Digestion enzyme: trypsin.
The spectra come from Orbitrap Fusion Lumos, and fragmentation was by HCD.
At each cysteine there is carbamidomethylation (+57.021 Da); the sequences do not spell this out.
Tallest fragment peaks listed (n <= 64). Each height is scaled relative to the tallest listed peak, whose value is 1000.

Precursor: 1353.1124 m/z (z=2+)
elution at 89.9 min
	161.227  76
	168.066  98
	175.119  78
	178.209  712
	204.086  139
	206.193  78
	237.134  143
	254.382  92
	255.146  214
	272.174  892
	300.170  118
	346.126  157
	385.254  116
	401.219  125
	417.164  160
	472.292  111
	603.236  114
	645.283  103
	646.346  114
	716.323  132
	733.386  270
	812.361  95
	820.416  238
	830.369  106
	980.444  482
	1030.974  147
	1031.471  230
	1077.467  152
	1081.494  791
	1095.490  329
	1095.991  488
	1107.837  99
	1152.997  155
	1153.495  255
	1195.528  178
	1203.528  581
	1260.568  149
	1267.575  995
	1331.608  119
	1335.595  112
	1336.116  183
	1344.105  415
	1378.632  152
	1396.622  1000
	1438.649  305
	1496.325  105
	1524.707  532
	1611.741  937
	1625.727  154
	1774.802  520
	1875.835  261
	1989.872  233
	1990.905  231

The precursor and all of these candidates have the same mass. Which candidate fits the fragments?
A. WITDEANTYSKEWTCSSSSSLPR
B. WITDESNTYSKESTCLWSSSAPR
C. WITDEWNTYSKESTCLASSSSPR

Answer: A, WITDEANTYSKEWTCSSSSSLPR.

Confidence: secure
Assignments:
1396.622 → y12
1267.575 → y11
1611.741 → y14
272.174 → y2
1081.494 → y10
1203.528 → y21++
1524.707 → y13
1774.802 → y15
1095.991 → y19++ isotope
980.444 → y9
1344.105 → prec-H2O++
1095.490 → y19++
1438.649 → b12
733.386 → y7
1875.835 → y16
1153.495 → y20++ isotope
820.416 → y8
1989.872 → y17
1031.471 → y18++ isotope
255.146 → y2-NH3
417.164 → int. TDEA
346.126 → int. TDE
1152.997 → y20++
1077.467 → b9-NH3
1030.974 → y18++
716.323 → b6
401.219 → b3
300.170 → b2
385.254 → y3
646.346 → y6
472.292 → y4
830.369 → b7
645.283 → b5
812.361 → b7-H2O
175.119 → y1